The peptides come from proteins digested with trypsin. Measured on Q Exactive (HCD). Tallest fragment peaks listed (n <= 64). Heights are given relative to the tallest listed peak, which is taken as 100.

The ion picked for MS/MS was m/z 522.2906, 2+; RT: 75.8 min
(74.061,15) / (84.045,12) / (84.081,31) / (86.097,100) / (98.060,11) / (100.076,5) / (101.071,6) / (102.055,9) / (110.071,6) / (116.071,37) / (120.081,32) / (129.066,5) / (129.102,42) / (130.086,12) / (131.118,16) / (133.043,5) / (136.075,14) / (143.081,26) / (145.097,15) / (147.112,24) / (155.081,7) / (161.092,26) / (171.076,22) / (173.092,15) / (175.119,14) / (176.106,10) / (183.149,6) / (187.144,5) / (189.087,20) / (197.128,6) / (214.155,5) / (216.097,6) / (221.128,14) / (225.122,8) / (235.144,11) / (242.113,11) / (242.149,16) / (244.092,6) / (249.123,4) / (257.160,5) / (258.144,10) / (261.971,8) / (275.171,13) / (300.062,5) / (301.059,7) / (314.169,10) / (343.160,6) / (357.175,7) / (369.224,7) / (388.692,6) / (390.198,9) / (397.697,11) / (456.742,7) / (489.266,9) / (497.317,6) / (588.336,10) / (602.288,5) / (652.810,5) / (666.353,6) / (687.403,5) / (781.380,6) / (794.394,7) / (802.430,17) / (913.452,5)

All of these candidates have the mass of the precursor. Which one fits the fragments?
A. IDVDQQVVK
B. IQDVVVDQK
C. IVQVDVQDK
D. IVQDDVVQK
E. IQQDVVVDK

IQDVVVDQK, choice B.

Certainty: very strong
Fragment annotation: imm(Q-NH3) 84.045 | imm(K-NH3) 84.081 | imm(L/I) 86.097 | imm(Q) 101.071 | y1-H2O 129.102 | y1-NH3 130.086 | y1 147.112 | a2 214.155 | b2-NH3 225.122 | b2 242.149 | y2-H2O 257.160 | y2-NH3 258.144 | y2 275.171 | int DVV 314.169 | int QDV 343.160 | b3 357.175 | y3 390.198 | y8-H2O^2 456.742 | y4 489.266 | y5 588.336 | y6 687.403 | y7 802.430